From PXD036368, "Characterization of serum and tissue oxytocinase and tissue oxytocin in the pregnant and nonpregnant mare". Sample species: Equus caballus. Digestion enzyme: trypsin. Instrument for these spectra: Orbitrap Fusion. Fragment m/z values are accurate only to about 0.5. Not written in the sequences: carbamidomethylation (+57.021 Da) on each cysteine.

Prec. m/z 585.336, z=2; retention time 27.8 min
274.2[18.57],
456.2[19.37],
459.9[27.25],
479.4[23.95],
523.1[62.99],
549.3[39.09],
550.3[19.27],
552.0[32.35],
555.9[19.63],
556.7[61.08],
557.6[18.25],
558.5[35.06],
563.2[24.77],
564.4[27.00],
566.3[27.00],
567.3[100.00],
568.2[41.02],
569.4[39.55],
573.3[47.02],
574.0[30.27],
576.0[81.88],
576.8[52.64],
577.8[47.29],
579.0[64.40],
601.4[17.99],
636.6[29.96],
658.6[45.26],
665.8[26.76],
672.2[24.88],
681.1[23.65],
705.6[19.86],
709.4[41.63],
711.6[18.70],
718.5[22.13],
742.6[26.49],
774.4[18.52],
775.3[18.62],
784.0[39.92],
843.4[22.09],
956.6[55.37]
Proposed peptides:
  NVLELNNVVR (99%)
Mods: none
Monoisotopic mass: 1168.6564 Da
Explained intensity: 15%
Bond coverage: 5 of 9
Observed mass: 1168.657 Da
Order taken from the database: N1-V2, N6-V8, V9-R10
Assignments:
274.2[18.57] = y2,
456.2[19.37] = b4,
459.9[27.25] = unassigned,
479.4[23.95] = unassigned,
523.1[62.99] = unassigned,
549.3[39.09] = unassigned,
550.3[19.27] = unassigned,
552.0[32.35] = unassigned,
555.9[19.63] = unassigned,
556.7[61.08] = unassigned,
557.6[18.25] = unassigned,
558.5[35.06] = unassigned,
563.2[24.77] = unassigned,
564.4[27.00] = unassigned,
566.3[27.00] = unassigned,
567.3[100.00] = unassigned,
568.2[41.02] = unassigned,
569.4[39.55] = unassigned,
573.3[47.02] = unassigned,
574.0[30.27] = unassigned,
576.0[81.88] = p-H2O^2,
576.8[52.64] = unassigned,
577.8[47.29] = unassigned,
579.0[64.40] = unassigned,
601.4[17.99] = y5,
636.6[29.96] = unassigned,
658.6[45.26] = unassigned,
665.8[26.76] = unassigned,
672.2[24.88] = unassigned,
681.1[23.65] = unassigned,
705.6[19.86] = unassigned,
709.4[41.63] = unassigned,
711.6[18.70] = unassigned,
718.5[22.13] = unassigned,
742.6[26.49] = unassigned,
774.4[18.52] = unassigned,
775.3[18.62] = unassigned,
784.0[39.92] = unassigned,
843.4[22.09] = y7,
956.6[55.37] = y8